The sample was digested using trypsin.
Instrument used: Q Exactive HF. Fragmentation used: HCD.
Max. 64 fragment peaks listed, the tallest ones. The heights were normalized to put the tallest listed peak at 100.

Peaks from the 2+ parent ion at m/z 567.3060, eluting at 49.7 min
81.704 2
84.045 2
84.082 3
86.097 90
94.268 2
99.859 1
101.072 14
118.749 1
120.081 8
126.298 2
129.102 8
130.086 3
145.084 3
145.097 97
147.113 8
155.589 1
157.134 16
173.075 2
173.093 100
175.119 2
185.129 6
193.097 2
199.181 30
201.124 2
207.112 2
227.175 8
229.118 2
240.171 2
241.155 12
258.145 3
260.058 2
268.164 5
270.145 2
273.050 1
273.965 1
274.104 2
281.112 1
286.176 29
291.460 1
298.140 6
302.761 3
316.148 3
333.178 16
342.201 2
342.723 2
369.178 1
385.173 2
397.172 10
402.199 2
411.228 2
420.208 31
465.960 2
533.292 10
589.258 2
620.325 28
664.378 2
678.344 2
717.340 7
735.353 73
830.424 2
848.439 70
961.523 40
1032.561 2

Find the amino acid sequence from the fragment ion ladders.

The precursor's neutral mass is 1132.597 Da, given m/z 567.3060 and charge 2+.

With water plus a proton (19.018) as the starting point, the y ladder from the C-terminus reads:
y1 147.113: +128.095 = K
y 333.178: +186.065 = a gap consistent with W, or A + D, or E + G
y 420.208: +87.030 = S
y 533.292: +113.084 = L/I
y 620.325: +87.033 = S
y 735.353: +115.028 = D
y 848.439: +113.086 = L/I
y 961.523: +113.084 = L/I
y 1032.561: +71.038 = A
Difference between MH+ and the last y ion: 101.04 = T

b ladder, starting at 1.007 for a proton, read from the N-terminus:
b2 173.093: +172.086 = a gap consistent with A + T
b3 286.176: +113.083 = L/I

Combined: TALLDSLS(186.065 Da)K. These steps give only the mass of each gap. I and L are not distinguished.

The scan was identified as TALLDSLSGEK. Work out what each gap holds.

186.065: GE, 186.064 by calculation
Calculated mass 1132.598 Da; observed 1132.597 Da.

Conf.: 99%
Assignments: y1 at 147.113, y3 at 333.178, y4 at 420.208, y5 at 533.292, y6 at 620.325, y7 at 735.353, y8 at 848.439, y9 at 961.523, y10 at 1032.561, b2 at 173.093, b3 at 286.176, y1-H2O at 129.102, y1-NH3 at 130.086, y2-H2O at 258.145, y3-NH3 at 316.148, y4-H2O at 402.199, y7-H2O at 717.340, y8-H2O at 830.424, b3-H2O at 268.164, a2 at 145.097, int AL-CO at 157.134, int AL at 185.129, int LL-CO at 199.181, int SL at 201.124, int LL at 227.175, int LD at 229.118, int SGE at 274.104, int LLD at 342.201, Imm-E-H2O at 84.045, Imm-K-NH3 at 84.082, Imm-L/I at 86.097